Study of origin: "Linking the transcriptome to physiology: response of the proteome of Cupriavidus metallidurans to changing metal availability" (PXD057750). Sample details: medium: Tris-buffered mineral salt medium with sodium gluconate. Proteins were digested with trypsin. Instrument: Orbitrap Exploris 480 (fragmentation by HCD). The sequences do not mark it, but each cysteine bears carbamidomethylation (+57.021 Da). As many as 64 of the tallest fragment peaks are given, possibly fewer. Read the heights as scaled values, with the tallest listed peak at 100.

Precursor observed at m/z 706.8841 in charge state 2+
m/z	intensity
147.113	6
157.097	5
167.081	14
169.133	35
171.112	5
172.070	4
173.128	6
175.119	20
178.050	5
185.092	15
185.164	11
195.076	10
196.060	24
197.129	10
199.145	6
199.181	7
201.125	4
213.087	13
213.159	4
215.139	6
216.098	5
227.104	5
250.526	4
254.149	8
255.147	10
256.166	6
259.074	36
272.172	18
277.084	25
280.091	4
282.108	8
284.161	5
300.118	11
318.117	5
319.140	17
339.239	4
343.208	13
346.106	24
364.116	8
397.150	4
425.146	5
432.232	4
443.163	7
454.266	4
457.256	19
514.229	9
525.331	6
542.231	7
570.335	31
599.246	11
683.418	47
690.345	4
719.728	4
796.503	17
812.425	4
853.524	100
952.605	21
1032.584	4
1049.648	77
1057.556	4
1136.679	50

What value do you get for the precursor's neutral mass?
A neutral mass of 1411.754 Da follows from (m/z − 1.00728) × 2.

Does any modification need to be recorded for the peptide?
Yes. Mods: oxidation on M2.

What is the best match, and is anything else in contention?
EM(+15.99)SPVGLLLNAPR - 99%

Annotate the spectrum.
157.097 → internal-VG
167.081 → internal-SP-H2O
169.133 → internal-PV-CO
171.112 → internal-GL
175.119 → y1+
185.092 → internal-SP
197.129 → internal-PV
213.087 → b2-CH4SO+
254.149 → internal-PVG
255.147 → y2-NH3+
259.074 → b2-H2O+
272.172 → y2+
277.084 → b2+
284.161 → internal-SPV
300.118 → b3-CH4SO+
343.208 → y3+
346.106 → b3-H2O+
364.116 → b3+
443.163 → b4-H2O+
457.256 → y4+
525.331 → y10++
542.231 → b5-H2O+
570.335 → y5+
599.246 → b6-H2O+
683.418 → y6+
796.503 → y7+
853.524 → y8+
952.605 → y9+
1049.648 → y10+
1136.679 → y11+

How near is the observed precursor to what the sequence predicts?
The m/z should be 706.8819 in theory, so the error is +3.0 ppm.

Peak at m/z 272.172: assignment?
Ion: y2+. m/z: 272.172. Corresponds to the last 2 residues (PR), charge 1+.

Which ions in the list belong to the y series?
y1, y2, y3, y4, y5, y6, y7, y8, y9, y10 and y11.